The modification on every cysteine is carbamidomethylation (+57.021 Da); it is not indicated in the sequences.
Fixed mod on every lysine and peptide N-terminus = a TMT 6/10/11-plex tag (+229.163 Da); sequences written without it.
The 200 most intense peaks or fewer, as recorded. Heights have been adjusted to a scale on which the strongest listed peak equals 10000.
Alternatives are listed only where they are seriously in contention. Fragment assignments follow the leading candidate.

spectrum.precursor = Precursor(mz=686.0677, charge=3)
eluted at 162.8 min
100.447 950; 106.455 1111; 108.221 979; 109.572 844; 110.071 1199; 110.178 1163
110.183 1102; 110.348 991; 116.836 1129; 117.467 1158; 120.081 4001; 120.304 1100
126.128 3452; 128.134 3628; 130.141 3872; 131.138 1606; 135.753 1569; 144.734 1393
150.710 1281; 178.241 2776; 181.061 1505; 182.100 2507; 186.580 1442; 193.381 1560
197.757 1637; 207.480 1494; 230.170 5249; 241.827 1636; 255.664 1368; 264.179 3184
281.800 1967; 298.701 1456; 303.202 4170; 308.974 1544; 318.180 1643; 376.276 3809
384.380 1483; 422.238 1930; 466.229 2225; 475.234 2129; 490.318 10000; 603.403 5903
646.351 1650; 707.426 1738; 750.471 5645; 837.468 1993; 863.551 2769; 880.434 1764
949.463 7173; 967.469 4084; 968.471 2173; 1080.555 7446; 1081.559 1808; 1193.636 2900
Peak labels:
* 376.276 = y1 +K
* 490.318 = y2 +N
* 603.403 = y3 +L
* 750.471 = y4 +F
* 863.551 = y5 +L
* 880.434 = b5
* 967.469 = b6 +S
* 1080.555 = b7 +I
* 1193.636 = b8 +I
* 646.351 = b3-H2O
* 949.463 = b6-H2O
* 120.081 = imm F
* 230.170 = whole tag
* 126.128 = reporter ion
* 128.134 = reporter ion
* 130.141 = reporter ion
* 131.138 = reporter ion
* 968.471 = b6 13C
* 1081.559 = b7 13C
Peptide: WFTDTSIILFLNK
Match confidence: 99%
PTMs: only the fixed ones
Chemical formula: C94[13C]8H156N18[15N]2O24
Precursor error: +0.1 ppm
Explained intensity: 58%
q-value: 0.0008
Residues the ladder does not order: W1-T5

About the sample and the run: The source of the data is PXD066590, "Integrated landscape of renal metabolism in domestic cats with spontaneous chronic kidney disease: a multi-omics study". The biological material was derived from Felis catus. Recorded for this sample: material: kidney medulla. Digest: trypsin. Spectrometer: Orbitrap Fusion Lumos.